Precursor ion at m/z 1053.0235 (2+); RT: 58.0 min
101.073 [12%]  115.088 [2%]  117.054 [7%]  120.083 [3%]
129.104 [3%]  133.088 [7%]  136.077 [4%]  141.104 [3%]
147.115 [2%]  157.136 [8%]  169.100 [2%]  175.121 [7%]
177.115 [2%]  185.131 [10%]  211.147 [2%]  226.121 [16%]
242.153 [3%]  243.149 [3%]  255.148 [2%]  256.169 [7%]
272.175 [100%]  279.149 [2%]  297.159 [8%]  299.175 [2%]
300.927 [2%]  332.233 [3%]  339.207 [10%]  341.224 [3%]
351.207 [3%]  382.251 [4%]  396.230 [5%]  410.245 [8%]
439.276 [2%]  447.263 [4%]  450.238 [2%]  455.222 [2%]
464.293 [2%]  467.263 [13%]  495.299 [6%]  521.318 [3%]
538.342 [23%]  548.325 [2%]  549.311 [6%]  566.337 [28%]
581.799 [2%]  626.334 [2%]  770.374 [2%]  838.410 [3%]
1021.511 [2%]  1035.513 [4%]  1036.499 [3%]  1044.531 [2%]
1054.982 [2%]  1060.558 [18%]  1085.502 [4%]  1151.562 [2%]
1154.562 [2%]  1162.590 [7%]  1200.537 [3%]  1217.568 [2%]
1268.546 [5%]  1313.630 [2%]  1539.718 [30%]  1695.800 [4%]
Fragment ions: immonium Q at 101.073, immonium F at 120.083, a2 at 141.104, b2 at 169.100, y1 at 175.121, internal PQ at 226.121, internal QL at 242.153, y2-NH3 at 255.148, y2 at 272.175, b3-H2O at 279.149, b3 at 297.159, internal QLG at 299.175, internal PQL at 339.207, a4 at 382.251, internal PQLG at 396.230, b4 at 410.245, b5-NH3 at 450.238, internal PEID at 455.222, b5 at 467.263, internal PQLGV at 495.299, a6 at 538.342, b6-H2O at 548.325, b6-NH3 at 549.311, b6 at 566.337, y9 at 1085.502, y10 at 1200.537, y13 at 1539.718, y15 at 1695.800
Likeliest peptide: APQLGVPEIDSSEFTFDPR
How sure: 99%
Other contenders: none in contention
Calculated monoisotopic mass: 2104.0113 Da
Cleavages seen: 9 of 18
Organism: Leuconostoc gelidum

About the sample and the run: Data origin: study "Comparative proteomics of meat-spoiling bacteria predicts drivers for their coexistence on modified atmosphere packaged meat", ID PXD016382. The sample: material: bacterial cells; medium: meat simulation medium; time: exponential growth phase. Protein cleavage by trypsin. Acquisition: HCD on Q Exactive HF-X.